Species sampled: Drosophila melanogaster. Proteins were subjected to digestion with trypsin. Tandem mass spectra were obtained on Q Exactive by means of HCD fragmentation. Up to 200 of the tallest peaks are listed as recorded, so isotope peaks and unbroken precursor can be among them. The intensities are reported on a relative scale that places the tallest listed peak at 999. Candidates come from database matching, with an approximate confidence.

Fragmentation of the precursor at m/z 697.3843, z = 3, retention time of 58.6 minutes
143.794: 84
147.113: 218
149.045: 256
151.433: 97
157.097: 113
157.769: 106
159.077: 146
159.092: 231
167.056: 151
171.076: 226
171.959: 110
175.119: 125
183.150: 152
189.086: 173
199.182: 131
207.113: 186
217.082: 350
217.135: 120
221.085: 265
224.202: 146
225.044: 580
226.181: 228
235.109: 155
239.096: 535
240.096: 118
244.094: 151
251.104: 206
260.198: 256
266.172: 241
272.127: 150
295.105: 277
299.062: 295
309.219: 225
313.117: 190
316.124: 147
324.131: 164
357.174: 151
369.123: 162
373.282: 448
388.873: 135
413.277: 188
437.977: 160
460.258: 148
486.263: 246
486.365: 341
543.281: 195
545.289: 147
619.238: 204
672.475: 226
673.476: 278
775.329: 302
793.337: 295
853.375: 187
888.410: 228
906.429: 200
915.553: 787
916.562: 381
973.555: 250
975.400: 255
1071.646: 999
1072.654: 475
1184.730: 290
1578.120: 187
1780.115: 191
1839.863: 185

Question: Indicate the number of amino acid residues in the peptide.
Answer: Residue count: 20.

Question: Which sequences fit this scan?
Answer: TDADSFVGLLGVDQSVLLLK
Assignment confidence: 99%
Not ruled out: none in contention

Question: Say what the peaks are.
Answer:
m/z 147.113: y1+
m/z 189.086: a2+
m/z 217.082: b2+
m/z 260.198: y2+
m/z 272.127: GVD internal
m/z 373.282: y3+
m/z 413.277: SVLL internal
m/z 486.365: y4+
m/z 619.238: b6-H2O+
m/z 672.475: y6+
m/z 775.329: b8-H2O+
m/z 793.337: b8+
m/z 888.410: b9-H2O+
m/z 906.429: b9+
m/z 915.553: y8+
m/z 916.562: y8+ isotope
m/z 1071.646: y10+
m/z 1072.654: y10+ isotope
m/z 1184.730: y11+

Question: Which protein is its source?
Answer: CD109 antigen (Tep2, Q9NFV7), residues 559 to 578; the same sequence is also encoded elsewhere (other genes: 1).

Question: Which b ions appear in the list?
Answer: b2, b8 and b9.

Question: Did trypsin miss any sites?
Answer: Missed cleavages: none.